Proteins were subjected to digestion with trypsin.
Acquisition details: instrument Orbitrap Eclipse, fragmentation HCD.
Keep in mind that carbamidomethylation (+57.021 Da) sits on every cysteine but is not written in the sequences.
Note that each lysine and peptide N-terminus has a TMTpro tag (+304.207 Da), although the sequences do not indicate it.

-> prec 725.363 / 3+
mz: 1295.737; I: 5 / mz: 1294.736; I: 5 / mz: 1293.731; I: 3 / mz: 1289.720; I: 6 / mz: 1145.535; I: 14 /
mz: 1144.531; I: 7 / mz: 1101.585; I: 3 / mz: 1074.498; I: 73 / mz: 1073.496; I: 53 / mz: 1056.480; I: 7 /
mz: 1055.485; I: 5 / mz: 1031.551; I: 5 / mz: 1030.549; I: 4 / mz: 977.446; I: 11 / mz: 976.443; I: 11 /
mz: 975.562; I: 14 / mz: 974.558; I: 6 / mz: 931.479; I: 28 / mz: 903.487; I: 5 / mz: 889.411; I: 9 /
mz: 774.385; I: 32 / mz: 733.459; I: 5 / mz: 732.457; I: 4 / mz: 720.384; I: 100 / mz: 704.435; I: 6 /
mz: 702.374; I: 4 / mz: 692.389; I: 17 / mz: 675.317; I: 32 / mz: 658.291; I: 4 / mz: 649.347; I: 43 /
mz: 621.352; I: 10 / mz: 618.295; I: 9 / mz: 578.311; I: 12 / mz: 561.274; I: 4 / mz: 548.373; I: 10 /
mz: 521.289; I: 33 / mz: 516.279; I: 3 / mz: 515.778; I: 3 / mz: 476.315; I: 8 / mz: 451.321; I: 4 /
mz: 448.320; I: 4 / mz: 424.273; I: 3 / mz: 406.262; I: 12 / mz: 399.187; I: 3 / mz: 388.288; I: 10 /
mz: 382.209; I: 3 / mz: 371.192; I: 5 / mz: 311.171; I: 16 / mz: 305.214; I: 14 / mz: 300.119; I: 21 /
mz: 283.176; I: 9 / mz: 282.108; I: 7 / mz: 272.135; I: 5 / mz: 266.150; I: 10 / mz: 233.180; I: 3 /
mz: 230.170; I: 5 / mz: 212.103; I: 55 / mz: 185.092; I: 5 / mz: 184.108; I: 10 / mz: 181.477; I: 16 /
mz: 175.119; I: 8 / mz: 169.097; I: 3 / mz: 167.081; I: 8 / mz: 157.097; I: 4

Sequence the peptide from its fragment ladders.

Charge 3+ and m/z 725.363 put the neutral mass of the precursor at 2173.067 Da.

y series, reading in from the C-terminus, initial value water plus a proton (19.018):
y1 175.119: +156.101 = R
y(n) 561.274: +386.155 = a stretch that the mass alone does not identify
y(n) 618.295: +57.021 = G
y(n) 675.317: +57.022 = G
y(n) 774.385: +99.068 = V
y(n) 889.411: +115.026 = D
y(n) 976.443: +87.032 = S
y(n) 1073.496: +97.053 = P
y(n) 1144.531: +71.035 = A
Interval from the last y ion to the full peptide (MH+): 1029.54 = a stretch that the mass alone does not identify

b ladder, read from the N-terminal end, beginning with a proton (1.007):
b1 406.262: +405.255 = T with the terminal +304.21
b2 521.289: +115.027 = D
b3 578.311: +57.022 = G
b4 649.347: +71.036 = A
b5 720.384: +71.037 = A
b7 931.479: +211.095 = a gap that could be N + P
b8 1030.549: +99.070 = V
b9 1101.585: +71.036 = A

Putting the steps together: TDGAA[211.095 Da]VAPSDVGG[386.155 Da]R. This is not a full sequence.

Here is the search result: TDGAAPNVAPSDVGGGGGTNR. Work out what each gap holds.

- PN: calculated 211.096, observed 211.095
- GGGTN: calculated 386.155, observed 386.155
The peptide's calculated mass is 2173.068 Da.

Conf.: almost certain
Fragment annotation: 175.119 y1 | 561.274 y6 | 618.295 y7 | 675.317 y8 | 774.385 y9 | 889.411 y10 | 976.443 y11 | 1073.496 y12 | 1144.531 y13 | 406.262 b1 | 521.289 b2 | 578.311 b3 | 649.347 b4 | 720.384 b5 | 931.479 b7 | 1030.549 b8 | 1101.585 b9 | 272.135 y2-NH3 | 658.291 y8-NH3 | 1055.485 y12-H2O | 702.374 b5-H2O | 621.352 a4 | 692.389 a5 | 903.487 a7 | 157.097 int. VG | 167.081 int. PS-H2O | 169.097 int. AP | 184.108 int. PN-CO | 185.092 int. PS | 212.103 int. PN | 282.108 int. PSD-H2O | 300.119 int. PSD | 311.171 int. PNV | 382.209 int. APNV | 399.187 int. PSDV | 305.214 whole tag | 977.446 y11 isotope | 1031.551 b8 isotope